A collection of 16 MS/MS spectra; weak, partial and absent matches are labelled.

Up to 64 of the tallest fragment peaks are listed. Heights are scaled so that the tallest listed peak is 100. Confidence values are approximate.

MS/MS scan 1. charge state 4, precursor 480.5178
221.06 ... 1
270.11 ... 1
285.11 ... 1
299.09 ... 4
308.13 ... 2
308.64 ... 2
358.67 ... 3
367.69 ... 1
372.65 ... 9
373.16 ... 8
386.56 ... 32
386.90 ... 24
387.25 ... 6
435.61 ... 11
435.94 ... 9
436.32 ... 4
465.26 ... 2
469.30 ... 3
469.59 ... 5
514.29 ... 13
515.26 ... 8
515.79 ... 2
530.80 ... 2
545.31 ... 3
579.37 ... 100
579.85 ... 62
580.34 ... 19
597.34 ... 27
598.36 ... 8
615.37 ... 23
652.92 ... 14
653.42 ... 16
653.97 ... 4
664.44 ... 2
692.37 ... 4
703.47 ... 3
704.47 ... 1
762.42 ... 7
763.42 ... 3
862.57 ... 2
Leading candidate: REDITFPIRPYVERK (confidence 0.90)
Elemental formula: C87H139N25O24 | Theoretical neutral mass: 1918.0425 Da | Mass error: -0.2 ppm | Protein match: Sulfide-quinone reductase (BAE27_14210, A0A1E7YUC4) | Residues: 55-69
What each peak is: b5++ (308.13) | a3 (373.16) | y9+++ (386.56) | y10+++ (435.61) | y11+++ (469.59) | b4 (514.29) | y8++ (530.80) | y9++ (579.37) | b5-H2O (597.34) | b5 (615.37) | y10++ (652.92) | y11++ (703.47) | b6 (762.42) | b6 13C (763.42)

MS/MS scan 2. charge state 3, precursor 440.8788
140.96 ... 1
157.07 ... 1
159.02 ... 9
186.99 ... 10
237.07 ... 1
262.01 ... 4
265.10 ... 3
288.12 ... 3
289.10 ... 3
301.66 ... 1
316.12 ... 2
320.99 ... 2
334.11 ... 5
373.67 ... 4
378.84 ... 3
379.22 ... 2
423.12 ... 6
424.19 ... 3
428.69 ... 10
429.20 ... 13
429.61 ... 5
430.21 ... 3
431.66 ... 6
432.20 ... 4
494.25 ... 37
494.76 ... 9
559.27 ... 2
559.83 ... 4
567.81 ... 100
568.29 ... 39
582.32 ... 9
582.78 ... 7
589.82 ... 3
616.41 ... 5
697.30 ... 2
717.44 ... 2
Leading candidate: DAFLQHYPSDK (confidence 0.90)
Elemental formula: C60H85N15O19 | Theoretical neutral mass: 1319.6146 Da | Mass error: -0.0 ppm | Protein match: 5-methyltetrahydropteroyltriglutamate--homocysteine methyltransferase (metE, A0A1E7YXM6) | Residues: 298-308
What each peak is: a2 (159.02) | b2 (186.99) | y2 (262.01) | b5++ (288.12) | b3-H2O (316.12) | b3 (334.11) | y6++ (373.67) | y7-H2O++ (428.69) | y8++ (494.25) | y9++ (567.81)

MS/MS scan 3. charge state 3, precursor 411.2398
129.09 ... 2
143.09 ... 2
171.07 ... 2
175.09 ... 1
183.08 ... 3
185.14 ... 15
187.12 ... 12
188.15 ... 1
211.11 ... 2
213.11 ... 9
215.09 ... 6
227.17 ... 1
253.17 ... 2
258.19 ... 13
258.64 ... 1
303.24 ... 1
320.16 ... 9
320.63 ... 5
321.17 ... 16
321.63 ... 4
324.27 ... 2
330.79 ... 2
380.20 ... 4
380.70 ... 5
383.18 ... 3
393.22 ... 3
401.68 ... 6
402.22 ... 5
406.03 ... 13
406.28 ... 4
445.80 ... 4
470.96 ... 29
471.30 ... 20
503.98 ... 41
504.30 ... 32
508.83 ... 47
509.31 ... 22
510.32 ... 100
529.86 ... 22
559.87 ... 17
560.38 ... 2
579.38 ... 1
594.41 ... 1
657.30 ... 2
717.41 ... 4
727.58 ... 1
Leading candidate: IVEYPDVRLK (confidence 0.99)
Elemental formula: C57H94N14O16 | Theoretical neutral mass: 1230.6972 Da | Mass error: +0.3 ppm | Protein match: Peptide deformylase (def, A0A1E7YJ81) | Residues: 6-15
What each peak is: y1-H2O (129.09) | a2 (185.14) | b2 (213.11) | y4++ (258.19) | y7++ (445.80) | y8++ (510.32) | y9++ (559.87) | b6 (717.41)

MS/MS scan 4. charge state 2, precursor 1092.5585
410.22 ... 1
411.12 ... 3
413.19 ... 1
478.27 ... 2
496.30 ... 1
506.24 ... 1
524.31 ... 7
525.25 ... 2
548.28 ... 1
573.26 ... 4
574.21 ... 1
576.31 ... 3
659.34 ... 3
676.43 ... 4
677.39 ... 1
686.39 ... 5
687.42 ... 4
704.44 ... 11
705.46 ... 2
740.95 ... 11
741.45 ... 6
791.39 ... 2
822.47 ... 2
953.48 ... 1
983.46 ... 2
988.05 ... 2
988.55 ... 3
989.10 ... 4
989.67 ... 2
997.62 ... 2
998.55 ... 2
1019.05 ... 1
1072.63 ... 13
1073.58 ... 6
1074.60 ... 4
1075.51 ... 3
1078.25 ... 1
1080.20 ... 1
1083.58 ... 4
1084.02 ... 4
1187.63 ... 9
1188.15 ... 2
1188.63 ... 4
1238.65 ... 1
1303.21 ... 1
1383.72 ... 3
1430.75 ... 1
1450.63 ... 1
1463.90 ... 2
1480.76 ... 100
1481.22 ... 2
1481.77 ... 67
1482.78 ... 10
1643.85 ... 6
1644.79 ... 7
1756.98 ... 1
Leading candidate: QGLELYPPVDPLADLASEEK (confidence 0.90)
Elemental formula: C98H154N22O34 | Theoretical neutral mass: 2183.0998 Da | Mass error: +1.2 ppm | Protein match: Metalloprotease TldD (tldD, A0A1E7YRI2) | Residues: 118-137
What each peak is: b4-H2O (410.22) | b4-NH3 (411.12) | b5-NH3 (524.31) | b5-NH3 13C (525.25) | y6-NH3 (659.34) | b6-H2O (686.39) | b6 (704.44) | b6 13C (705.46) | y14++ (740.95) | y7 (791.39) | y15++ (822.47) | b9 (997.62) | b9 13C (998.55) | y10 (1072.63) | y10 13C (1073.58) | prec-H2O++ (1083.58) | y11 (1187.63) | y13 (1383.72) | y14 (1480.76) | y15 (1643.85) | y15 13C (1644.79)

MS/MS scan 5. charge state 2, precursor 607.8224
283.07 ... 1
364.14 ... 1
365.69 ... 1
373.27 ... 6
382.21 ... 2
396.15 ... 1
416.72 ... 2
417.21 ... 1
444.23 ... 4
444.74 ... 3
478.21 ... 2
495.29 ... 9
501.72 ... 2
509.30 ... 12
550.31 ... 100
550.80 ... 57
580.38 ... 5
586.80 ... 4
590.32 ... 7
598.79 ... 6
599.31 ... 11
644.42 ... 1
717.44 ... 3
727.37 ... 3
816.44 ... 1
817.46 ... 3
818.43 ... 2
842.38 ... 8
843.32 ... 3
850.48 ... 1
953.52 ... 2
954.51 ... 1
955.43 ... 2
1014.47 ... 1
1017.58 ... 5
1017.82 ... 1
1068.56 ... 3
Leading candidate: DPDRSVGDLLK (confidence 0.99)
Elemental formula: C51H87N15O19 | Theoretical neutral mass: 1213.6303 Da | Mass error: -0.0 ppm | Protein match: Elongation factor Ts (tsf, A0A1E7YJL2) | Residues: 244-254
What each peak is: y3 (373.27) | y8++ (444.23) | y10++ (550.31) | prec-H2O++ (598.79) | b7 (727.37) | b8 (842.38) | b8 13C (843.32) | b9 (955.43) | b10 (1068.56)

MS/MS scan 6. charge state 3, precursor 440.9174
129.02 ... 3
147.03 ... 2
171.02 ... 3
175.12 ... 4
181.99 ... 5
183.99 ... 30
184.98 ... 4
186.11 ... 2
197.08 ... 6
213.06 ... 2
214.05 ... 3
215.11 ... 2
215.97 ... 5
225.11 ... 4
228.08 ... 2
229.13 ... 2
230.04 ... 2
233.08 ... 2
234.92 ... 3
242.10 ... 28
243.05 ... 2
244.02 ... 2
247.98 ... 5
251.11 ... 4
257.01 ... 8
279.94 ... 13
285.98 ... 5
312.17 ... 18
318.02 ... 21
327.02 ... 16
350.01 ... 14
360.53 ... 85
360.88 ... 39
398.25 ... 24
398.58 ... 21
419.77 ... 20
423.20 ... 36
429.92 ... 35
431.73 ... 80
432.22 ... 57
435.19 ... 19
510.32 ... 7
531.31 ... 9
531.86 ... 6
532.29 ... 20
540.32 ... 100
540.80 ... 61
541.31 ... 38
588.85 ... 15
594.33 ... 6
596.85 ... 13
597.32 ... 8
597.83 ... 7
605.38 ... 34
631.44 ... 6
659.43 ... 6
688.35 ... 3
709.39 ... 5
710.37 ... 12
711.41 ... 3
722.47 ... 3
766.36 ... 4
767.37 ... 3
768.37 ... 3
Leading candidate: GALPPAKPTGQQR (confidence 0.80); or something else (confidence 0.20)
What each peak is: b2 (129.02) | y1 (175.12) | a3 (214.05) | b3 (242.10) | b7++ (318.02) | y10+++ (360.53) | y11+++ (398.25) | prec-H2O+++ (435.19) | y10-H2O++ (531.31) | y10++ (540.32) | y11++ (596.85)

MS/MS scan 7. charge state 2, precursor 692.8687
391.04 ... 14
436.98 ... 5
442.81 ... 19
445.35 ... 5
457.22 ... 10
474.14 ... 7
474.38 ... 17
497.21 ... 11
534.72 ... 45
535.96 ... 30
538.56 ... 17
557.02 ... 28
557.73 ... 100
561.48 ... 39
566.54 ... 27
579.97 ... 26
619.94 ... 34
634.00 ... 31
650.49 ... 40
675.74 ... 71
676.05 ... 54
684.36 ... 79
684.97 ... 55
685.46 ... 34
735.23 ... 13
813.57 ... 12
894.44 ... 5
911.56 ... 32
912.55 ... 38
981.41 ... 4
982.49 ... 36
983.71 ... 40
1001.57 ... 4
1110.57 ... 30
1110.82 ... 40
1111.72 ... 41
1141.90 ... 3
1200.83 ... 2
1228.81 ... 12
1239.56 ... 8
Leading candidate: RAQAQLQDAQQK (confidence 0.90)
Elemental formula: C56H97N21O20 | Theoretical neutral mass: 1383.7219 Da | Mass error: +0.7 ppm | Protein match: Exodeoxyribonuclease 7 small subunit (xseB, A0A1E7Z0X9) | Residues: 56-67
What each peak is: y4-NH3 (457.22) | y4 (474.38) | b5-NH3 (538.56) | b11++ (619.94) | b6-H2O (650.49) | prec-H2O++ (684.36) | y7-NH3 (813.57) | b8-NH3 (894.44) | b8 (911.56) | b9 (982.49) | b10 (1110.82) | y11 (1228.81)

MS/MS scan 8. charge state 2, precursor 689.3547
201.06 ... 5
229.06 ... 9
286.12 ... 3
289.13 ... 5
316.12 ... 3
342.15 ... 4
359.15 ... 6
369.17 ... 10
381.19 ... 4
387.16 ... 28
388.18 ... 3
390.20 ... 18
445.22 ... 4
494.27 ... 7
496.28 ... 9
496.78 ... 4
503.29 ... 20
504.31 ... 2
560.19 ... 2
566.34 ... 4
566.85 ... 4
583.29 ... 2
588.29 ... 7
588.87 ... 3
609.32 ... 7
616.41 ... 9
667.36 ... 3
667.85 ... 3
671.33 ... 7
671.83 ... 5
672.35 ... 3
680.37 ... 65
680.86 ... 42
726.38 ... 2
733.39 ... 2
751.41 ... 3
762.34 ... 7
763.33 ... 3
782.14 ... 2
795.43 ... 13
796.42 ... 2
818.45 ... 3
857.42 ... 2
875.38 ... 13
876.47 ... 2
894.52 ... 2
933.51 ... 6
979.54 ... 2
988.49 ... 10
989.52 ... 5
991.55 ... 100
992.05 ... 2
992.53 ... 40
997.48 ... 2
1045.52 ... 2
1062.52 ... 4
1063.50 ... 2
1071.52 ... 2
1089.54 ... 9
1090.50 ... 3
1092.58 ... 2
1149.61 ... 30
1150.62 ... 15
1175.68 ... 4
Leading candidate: VEGTPVWDIFSK (confidence 0.99)
Elemental formula: C65H96N14O19 | Theoretical neutral mass: 1376.6976 Da | Mass error: -2.0 ppm
What each peak is: a2 (201.06) | b2 (229.06) | b3 (286.12) | a4 (359.15) | b4-H2O (369.17) | y3 (381.19) | b4 (387.16) | b4 13C (388.18) | y4 (494.27) | y8++ (496.28) | b6 (583.29) | y5 (609.32) | prec-H2O++ (680.37) | b7-H2O (751.41) | y6 (795.43) | y6 13C (796.42) | y7 (894.52) | b9-H2O (979.54) | y8 (991.55) | b9 (997.48) | y9 (1092.58) | y10 (1149.61) | y10 13C (1150.62)

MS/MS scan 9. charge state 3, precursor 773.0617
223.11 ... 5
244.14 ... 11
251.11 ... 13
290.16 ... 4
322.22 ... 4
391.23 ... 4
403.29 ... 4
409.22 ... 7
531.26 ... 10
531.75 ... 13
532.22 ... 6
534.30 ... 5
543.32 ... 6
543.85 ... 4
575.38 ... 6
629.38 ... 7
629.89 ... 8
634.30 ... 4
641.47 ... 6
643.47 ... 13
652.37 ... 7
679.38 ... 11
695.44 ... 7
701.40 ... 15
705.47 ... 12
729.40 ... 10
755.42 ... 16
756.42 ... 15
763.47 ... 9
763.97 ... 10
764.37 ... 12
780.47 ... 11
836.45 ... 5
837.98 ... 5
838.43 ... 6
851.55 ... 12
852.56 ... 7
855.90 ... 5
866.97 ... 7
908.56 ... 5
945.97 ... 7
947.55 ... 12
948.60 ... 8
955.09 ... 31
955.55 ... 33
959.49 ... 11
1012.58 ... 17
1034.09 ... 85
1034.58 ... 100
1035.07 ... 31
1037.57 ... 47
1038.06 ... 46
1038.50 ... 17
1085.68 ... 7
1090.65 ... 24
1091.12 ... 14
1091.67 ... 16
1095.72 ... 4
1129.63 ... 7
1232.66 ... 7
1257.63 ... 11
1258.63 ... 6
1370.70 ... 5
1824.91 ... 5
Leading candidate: HLSAPAQLELGDAYAHGWGVPK (confidence 0.99)
Elemental formula: C106H157N29O30 | Theoretical neutral mass: 2316.1651 Da | Mass error: -0.8 ppm | Protein match: Sel1 repeat family protein (BAE27_10390, A0A1E7YL82) | Residues: 85-106
What each peak is: a2 (223.11) | y2 (244.14) | b2 (251.11) | y6++ (322.22) | b4-H2O (391.23) | b4 (409.22) | b10++ (531.26) | y10++ (543.32) | y12++ (629.38) | y6 (643.47) | b13++ (652.37) | b7 (705.47) | y7-NH3 (763.47) | y7 (780.47) | b16++ (837.98) | y8 (851.55) | y8 13C (852.56) | y18-H2O++ (945.97) | b9 (947.55) | b9 13C (948.60) | y18++ (955.09) | b18++ (959.49) | y20++ (1034.09) | b20++ (1037.57) | y10 (1085.68) | y21++ (1090.65) | b12 (1232.66) | y12 (1257.63) | y12 13C (1258.63) | y13 (1370.70)

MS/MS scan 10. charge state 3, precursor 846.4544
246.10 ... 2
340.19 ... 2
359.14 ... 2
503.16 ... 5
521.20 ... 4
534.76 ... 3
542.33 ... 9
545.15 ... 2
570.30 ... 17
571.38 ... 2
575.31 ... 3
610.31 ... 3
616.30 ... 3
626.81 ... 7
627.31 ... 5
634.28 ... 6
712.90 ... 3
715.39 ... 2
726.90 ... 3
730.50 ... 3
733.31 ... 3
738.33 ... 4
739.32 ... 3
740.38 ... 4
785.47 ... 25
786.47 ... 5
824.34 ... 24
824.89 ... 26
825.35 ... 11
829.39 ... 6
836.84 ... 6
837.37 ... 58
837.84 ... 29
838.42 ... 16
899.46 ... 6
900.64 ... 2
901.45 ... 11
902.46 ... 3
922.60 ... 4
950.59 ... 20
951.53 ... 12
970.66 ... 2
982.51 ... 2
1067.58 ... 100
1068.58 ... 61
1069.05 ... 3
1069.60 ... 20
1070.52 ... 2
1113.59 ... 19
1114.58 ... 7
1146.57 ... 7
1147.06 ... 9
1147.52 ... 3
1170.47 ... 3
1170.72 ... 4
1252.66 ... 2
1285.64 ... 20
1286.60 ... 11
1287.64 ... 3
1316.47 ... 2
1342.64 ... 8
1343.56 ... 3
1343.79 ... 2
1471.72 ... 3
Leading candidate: REGQVPAVLYGDGKPANPLSLEAR (confidence 0.99)
Elemental formula: C111H181N33O35 | Theoretical neutral mass: 2536.3398 Da | Mass error: +0.6 ppm | Protein match: Large ribosomal subunit protein bL25 (rplY, A0A1E7YQ68) | Residues: 26-49
What each peak is: y2 (246.10) | a5 (542.33) | b5 (570.30) | b5 13C (571.38) | y5 (575.31) | y12++ (626.81) | b12-H2O++ (634.28) | y14++ (712.90) | b7 (738.33) | y7 (785.47) | y7 13C (786.47) | b8 (837.37) | y8 (899.46) | b9 (950.59) | b9 13C (951.53) | y9 (970.66) | y10 (1067.58) | y10 13C (1068.58) | b10 (1113.59) | b10 13C (1114.58) | b22++ (1147.06) | b11 (1170.72) | y12 (1252.66) | b12 (1285.64) | b12 13C (1286.60) | b13 (1342.64) | b13 13C (1343.56)

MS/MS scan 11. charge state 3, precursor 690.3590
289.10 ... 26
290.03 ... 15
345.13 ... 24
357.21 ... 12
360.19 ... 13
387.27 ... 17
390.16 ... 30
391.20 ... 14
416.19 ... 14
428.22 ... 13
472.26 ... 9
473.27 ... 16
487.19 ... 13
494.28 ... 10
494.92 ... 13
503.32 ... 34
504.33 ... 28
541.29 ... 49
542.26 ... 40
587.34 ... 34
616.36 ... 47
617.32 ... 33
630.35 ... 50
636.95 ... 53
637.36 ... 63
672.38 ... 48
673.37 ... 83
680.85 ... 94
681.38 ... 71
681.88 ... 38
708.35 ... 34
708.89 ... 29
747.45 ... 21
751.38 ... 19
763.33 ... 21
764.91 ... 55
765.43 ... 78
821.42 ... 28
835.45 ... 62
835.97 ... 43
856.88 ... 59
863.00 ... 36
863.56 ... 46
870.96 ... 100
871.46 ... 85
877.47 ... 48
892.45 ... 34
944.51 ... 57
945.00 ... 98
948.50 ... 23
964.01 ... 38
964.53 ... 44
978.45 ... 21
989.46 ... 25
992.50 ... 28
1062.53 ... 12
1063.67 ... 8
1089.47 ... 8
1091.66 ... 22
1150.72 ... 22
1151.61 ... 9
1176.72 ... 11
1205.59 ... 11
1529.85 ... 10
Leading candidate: MVSAGEAIQTLASGVIPVYY (confidence 0.60); or something else (confidence 0.40)
What each peak is: y2 (345.13) | b5-H2O (428.22) | b10++ (494.92) | y4 (541.29) | b13++ (630.35) | b15++ (708.35) | b16++ (764.91) | b18++ (863.00) | b19++ (945.00)

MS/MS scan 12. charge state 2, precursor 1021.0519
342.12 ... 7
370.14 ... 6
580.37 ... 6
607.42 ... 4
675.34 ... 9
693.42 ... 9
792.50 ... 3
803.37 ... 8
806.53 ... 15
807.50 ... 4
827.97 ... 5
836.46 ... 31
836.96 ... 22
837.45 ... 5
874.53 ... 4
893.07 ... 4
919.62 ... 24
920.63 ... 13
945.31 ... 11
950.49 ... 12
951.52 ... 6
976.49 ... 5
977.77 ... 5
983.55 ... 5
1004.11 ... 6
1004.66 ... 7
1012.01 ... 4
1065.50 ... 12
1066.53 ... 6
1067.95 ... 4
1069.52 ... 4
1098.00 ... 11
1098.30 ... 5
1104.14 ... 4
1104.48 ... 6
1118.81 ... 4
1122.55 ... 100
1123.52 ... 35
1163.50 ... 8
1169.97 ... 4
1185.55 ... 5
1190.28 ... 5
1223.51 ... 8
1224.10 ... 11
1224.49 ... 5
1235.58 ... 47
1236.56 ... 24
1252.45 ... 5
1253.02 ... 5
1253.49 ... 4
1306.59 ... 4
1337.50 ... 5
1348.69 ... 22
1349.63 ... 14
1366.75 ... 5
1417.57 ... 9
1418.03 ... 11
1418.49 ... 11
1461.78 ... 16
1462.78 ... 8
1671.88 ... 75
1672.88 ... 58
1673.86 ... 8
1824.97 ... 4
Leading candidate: AQGIPILLLGDFQNDLDAK (confidence 0.99)
Elemental formula: C92H149N23O29 | Theoretical neutral mass: 2040.0892 Da | Mass error: +0.0 ppm | Protein match: Glycoside-hydrolase family GH114 TIM-barrel domain-containing protein (BAE27_14920, A0A1E7YS07) | Residues: 358-376
What each peak is: b4 (370.14) | b6 (580.37) | y6 (675.34) | b7 (693.42) | y7 (803.37) | b8 (806.53) | b8 13C (807.50) | y15++ (836.46) | y16++ (893.07) | b9 (919.62) | b9 13C (920.63) | y8 (950.49) | y8 13C (951.52) | prec-H2O++ (1012.01) | y9 (1065.50) | y9 13C (1066.53) | y10-H2O (1104.48) | y10 (1122.55) | y10 13C (1123.52) | y11 (1235.58) | y11 13C (1236.56) | y12 (1348.69) | y12 13C (1349.63) | b13 (1366.75) | y13 (1461.78) | y15 (1671.88) | y15 13C (1672.88) | y17-NH3 (1824.97)

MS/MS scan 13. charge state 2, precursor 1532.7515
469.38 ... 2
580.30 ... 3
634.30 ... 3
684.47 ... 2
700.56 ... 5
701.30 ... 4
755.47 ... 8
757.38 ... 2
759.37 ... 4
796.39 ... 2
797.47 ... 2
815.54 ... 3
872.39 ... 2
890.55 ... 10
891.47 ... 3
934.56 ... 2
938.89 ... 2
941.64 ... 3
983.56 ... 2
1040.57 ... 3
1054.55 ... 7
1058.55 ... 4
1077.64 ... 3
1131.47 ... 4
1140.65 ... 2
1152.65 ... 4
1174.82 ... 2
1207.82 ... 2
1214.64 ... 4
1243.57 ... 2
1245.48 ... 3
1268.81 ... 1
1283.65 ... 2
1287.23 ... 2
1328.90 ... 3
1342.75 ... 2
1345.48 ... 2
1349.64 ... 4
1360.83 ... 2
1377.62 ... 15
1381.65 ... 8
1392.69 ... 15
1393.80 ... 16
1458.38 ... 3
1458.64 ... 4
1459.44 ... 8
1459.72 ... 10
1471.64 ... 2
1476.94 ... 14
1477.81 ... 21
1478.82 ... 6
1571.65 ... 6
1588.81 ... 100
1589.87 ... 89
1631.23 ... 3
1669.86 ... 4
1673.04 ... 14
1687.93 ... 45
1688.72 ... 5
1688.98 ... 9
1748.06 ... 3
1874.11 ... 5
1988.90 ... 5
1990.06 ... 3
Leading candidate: SGFLSGPMLSVDSVVPVGEAMAWLVDSADK (confidence 0.90)
Elemental formula: C136H214N32O44S2 | Theoretical neutral mass: 3063.4933 Da | Mass error: -1.6 ppm | Protein match: Pyruvate dehydrogenase (BAE27_12445, A0A1E7YKI3) | Residues: 181-210
What each peak is: y6 (634.30) | b8-H2O (759.37) | b9 (890.55) | b9 13C (891.47) | b11-H2O (1058.55) | y25++ (1287.23) | a14 (1349.64) | b14 (1377.62) | y13 (1392.69) | b15 (1476.94) | y15 (1588.81) | y15 13C (1589.87) | y16-H2O (1669.86) | b17 (1673.04) | y16 (1687.93) | y18 (1874.11) | y19 (1988.90) | y19 13C (1990.06)

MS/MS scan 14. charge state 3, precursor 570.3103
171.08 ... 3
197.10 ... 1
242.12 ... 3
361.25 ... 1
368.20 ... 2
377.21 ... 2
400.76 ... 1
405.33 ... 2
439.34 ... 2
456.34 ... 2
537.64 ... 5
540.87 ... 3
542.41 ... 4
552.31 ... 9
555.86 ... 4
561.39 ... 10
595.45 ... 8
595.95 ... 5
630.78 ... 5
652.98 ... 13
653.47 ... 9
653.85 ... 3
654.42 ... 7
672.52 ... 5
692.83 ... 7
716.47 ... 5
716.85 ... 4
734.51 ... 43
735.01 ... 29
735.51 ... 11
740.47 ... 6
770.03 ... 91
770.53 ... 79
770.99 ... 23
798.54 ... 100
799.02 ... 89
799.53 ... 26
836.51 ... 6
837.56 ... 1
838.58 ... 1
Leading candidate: LGAYDFIEKPLSLDK (confidence 0.99)
Elemental formula: C80H125N17O24 | Theoretical neutral mass: 1707.9083 Da | Mass error: +0.4 ppm | Protein match: Transcriptional regulator (BAE27_15010, A0A1E7YIX6) | Residues: 98-112
What each peak is: b2 (171.08) | b3 (242.12) | y10++ (595.45) | y11++ (652.98) | y6 (672.52) | y12++ (734.51) | y13++ (770.03) | y14++ (798.54)

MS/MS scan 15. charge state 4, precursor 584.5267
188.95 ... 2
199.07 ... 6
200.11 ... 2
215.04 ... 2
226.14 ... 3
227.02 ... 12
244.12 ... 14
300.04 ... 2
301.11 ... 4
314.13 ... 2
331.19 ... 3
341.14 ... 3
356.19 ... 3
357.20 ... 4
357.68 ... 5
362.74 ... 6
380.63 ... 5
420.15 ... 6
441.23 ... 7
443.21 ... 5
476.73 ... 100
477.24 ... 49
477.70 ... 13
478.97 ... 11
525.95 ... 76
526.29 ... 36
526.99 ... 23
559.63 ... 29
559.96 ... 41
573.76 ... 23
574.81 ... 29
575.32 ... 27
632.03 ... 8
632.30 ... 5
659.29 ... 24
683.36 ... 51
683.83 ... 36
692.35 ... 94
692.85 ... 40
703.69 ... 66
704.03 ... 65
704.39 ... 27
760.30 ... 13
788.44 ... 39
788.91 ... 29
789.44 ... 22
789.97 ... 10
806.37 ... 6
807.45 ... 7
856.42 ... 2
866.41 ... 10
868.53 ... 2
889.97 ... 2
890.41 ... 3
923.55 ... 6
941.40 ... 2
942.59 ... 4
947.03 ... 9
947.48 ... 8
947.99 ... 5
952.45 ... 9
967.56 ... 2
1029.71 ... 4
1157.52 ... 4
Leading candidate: PESETDTPLAARDPMYEREK (confidence 0.90)
Elemental formula: C98H155N27O37S | Theoretical neutral mass: 2334.0798 Da | Mass error: -0.9 ppm | Protein match: Ribonuclease R (rnr, A0A1E7YRK5) | Residues: 2-21
What each peak is: a2 (199.07) | b2 (227.02) | b3 (314.13) | y5++ (362.74) | b4 (443.21) | y7++ (476.73) | y13+++ (525.95) | y14+++ (559.96) | b6 (659.29) | y11++ (683.36) | b13++ (692.35) | y18+++ (703.69) | b7 (760.30) | y13++ (788.44) | b15++ (806.37) | y16++ (947.03) | y7 or b17++ (952.45)

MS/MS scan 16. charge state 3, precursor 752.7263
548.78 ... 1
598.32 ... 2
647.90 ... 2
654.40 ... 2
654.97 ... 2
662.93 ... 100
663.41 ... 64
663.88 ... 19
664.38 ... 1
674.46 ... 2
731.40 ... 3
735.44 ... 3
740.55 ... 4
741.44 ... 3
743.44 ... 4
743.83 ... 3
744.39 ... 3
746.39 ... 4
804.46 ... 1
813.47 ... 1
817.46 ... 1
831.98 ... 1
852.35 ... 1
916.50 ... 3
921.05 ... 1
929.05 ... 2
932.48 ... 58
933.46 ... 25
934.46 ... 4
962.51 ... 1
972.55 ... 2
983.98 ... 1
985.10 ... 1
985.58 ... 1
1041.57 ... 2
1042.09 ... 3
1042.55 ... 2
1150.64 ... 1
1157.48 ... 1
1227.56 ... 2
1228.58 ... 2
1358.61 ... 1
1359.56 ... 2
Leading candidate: AANAFRDADPVRMTPVQLQR (confidence 0.90)
Elemental formula: C96H158N32O29S | Theoretical neutral mass: 2255.1593 Da | Mass error: -1.0 ppm | Protein match: Protein HflC (BAE27_14620, A0A1E7YJD1) | Residues: 123-142
What each peak is: y11++ (662.93) | y6 (740.55) | b7 (746.39) | b9 (932.48) | b9 13C (933.46) | b19++ (1041.57) | y10 (1227.56)

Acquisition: The sample originates from Acidithiobacillus caldus. The protease used was trypsin. Run on LTQ Orbitrap Elite. Expect fragment mass errors of up to 0.5 m/z.